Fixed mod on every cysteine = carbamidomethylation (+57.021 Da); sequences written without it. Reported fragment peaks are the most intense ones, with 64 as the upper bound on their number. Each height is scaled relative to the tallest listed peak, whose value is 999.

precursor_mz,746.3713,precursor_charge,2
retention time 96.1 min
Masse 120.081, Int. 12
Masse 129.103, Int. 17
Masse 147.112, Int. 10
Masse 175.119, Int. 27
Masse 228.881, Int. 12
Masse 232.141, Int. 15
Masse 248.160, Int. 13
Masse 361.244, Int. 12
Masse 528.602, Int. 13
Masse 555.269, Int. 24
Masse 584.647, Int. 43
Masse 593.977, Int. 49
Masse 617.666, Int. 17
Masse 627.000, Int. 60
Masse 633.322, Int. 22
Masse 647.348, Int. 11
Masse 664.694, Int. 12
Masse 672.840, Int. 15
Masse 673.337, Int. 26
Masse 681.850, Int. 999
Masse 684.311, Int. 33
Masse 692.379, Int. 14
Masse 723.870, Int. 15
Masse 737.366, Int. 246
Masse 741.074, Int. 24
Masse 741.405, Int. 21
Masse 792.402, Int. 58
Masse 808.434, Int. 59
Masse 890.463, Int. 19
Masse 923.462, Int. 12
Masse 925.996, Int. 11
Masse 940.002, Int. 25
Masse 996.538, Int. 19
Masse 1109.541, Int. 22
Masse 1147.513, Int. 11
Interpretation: EPRWDQSTFIGR
ID confidence: very likely, 85%
Runners-up: EPRWDQSTFLGR (long shot, 15%)
Formula: C66H98N20O20; Share of listed intensity explained: 76%; Bonds covered: 8 of 11; Precursor neutral mass: 1490.728 Da
Ions assigned (first sequence):
* 175.119 = y1 +R
* 232.141 = y2 +G
* 808.434 = y7
* 923.462 = y8 +D
* 1109.541 = y9 +W
* 555.269 = y9^2
* 633.322 = y10^2 +R
* 681.850 = y11^2 +P
* 684.311 = b5
* 1147.513 = b9
* 672.840 = y11-H2O^2
* 673.337 = y11-NH3^2
* 737.366 = prec-H2O^2
* 120.081 = imm F

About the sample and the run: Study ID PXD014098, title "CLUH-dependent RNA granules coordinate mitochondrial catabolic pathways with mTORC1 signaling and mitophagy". Sample species: Mus musculus. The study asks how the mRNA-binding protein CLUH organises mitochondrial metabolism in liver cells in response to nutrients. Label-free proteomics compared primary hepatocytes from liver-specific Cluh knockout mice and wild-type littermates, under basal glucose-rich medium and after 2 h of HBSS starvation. Experimental condition: material: primary hepatocytes; genotype: liver-specific Cluh knockout. enzyme=trypsin. Instrument: Q Exactive; fragmentation: HCD.